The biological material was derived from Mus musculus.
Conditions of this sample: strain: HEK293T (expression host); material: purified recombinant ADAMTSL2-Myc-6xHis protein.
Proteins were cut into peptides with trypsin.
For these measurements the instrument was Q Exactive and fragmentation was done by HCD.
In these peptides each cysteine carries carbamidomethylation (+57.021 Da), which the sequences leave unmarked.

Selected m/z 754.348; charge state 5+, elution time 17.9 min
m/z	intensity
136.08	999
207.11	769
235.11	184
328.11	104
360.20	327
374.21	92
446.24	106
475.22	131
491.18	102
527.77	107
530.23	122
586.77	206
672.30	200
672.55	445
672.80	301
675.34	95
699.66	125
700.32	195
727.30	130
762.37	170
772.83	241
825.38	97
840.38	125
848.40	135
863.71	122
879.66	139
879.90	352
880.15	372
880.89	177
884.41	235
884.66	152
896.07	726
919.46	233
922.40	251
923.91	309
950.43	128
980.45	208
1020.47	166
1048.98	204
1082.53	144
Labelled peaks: y3+ = 360.20, y4+ = 475.22, y6+ = 675.34, y7+ = 762.37, y8+ = 922.40, y9++ = 530.23, y10++ = 586.77, y13++ = 772.83, y16++ = 923.91, y17++ = 980.45, y18++ = 1048.98, y18+++ = 699.66, y21+++ = 825.38, y22+++ = 863.71, y23+++ = 896.07, y24+++ = 950.43, y26+++ = 1020.47, b2+ = 235.11, b7+ = 919.46, b8+ = 1082.53, a2+ = 207.11, internal-PDD = 328.11, internal-PLY = 374.21, internal-YPDD = 491.18, internal-PDDYVH = 727.30, Y immonium = 136.08
Shortlist:
#1 AYQW(diox)KPLYPDDYVHISSKPCDLHCSTVDGQR, probability 85%
#2 anything else, probability 15%
Molecular formula: C165H243N45O53S2 | Explained intensity: 68% | From protein: ADAMTS-like protein 2 (Adamtsl2, Q7TSK7) | Location: 129-159 | Organism: Mus musculus | Precursor neutral mass: 3766.704 Da | Residues the ladder does not order: A1-Y2, Q3-K5, P6-L7, D11-V13, S16-K18, P19-D21, T26-V27, G29-R31